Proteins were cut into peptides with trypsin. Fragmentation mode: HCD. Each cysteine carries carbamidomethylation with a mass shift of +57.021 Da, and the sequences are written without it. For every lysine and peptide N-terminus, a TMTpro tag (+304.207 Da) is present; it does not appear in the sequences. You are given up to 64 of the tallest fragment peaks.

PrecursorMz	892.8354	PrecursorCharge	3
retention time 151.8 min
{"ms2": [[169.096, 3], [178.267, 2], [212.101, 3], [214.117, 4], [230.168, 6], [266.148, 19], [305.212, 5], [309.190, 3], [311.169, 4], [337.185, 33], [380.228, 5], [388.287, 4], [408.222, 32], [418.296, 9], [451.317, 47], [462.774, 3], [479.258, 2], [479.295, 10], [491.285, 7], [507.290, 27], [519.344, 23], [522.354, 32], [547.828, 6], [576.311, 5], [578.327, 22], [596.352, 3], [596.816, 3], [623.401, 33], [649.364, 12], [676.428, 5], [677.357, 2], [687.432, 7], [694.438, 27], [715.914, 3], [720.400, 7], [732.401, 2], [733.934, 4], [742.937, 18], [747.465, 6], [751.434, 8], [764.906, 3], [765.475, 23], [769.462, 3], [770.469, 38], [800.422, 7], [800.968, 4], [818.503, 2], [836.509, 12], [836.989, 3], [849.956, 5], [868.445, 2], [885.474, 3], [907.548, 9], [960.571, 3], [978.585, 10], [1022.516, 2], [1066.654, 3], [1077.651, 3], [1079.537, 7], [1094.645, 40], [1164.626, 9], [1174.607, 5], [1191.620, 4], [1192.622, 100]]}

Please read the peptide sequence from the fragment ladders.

The precursor ion (m/z 892.8354, charge 3+) has a neutral mass of 2675.484 Da.

Beginning at water plus a proton (19.018), read the y ions from the C-terminus:
y1 451.317: +432.299 = K(+304.21)
y2 522.354: +71.037 = A
y3 623.401: +101.047 = T
y4 694.438: +71.037 = A
y5 765.475: +71.037 = A
y6 836.509: +71.034 = A
y7 907.548: +71.039 = A
y8 978.585: +71.037 = A
y9 1077.651: +99.066 = V
How far from the last y ion to MH+? 1598.84 = unidentified residues

b series from the N-terminal end, starting value H+ (1.007):
b1 418.296: +417.289 = L/I with the terminal +304.21
b2 519.344: +101.048 = T
b4 687.432: +168.088 = perhaps A + P (order unknown)
b5 868.445: +181.013 = T(+79.97)
b7 1022.516: +154.071 = perhaps G + P (order unknown)
b8 1079.537: +57.021 = G
b9 1192.622: +113.085 = L/I

Between the cleavages of b 1192.622 and y 1077.651, by the precursor mass: 407.23 = unidentified residues

Partial sequence: LT<gap 168.088>T[+79.9663]<gap 154.071>GL<gap 407.23>VAAAAATAK. Any L could be I.

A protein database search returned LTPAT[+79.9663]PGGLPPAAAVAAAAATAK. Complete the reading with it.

The gap of 168.088 is PA, calculated 168.090.
The gap of 154.071 is PG, calculated 154.074.
The gap of 407.23 is PPAAA, calculated 407.217.
Total: 2675.491 Da calculated, 2675.484 Da from the precursor.

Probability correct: 0.99
Peaks accounted for: 169.096 internal-PA | 212.101 internal-PGG | 214.117 internal-AAA | 266.148 internal-PPA | 305.212 cleaved tag | 311.169 internal-PAAA | 337.185 internal-PPAA | 408.222 internal-PPAAA | 418.296 b1 | 451.317 y1 | 507.290 internal-PPAAAV | 519.344 b2 | 522.354 y2 | 623.401 y3 | 676.428 y4-H2O | 687.432 b4 | 694.438 y4 | 733.934 y14-H2O++ | 742.937 y14++ | 747.465 y5-H2O | 765.475 y5 | 770.469 b5-H3PO4 | 818.503 y6-H2O | 836.509 y6 | 868.445 b5 | 907.548 y7 | 960.571 y8-H2O | 978.585 y8 | 1022.516 b7 | 1077.651 y9 | 1079.537 b8 | 1094.645 b9-H3PO4 | 1164.626 a9 | 1174.607 b9-H2O | 1192.622 b9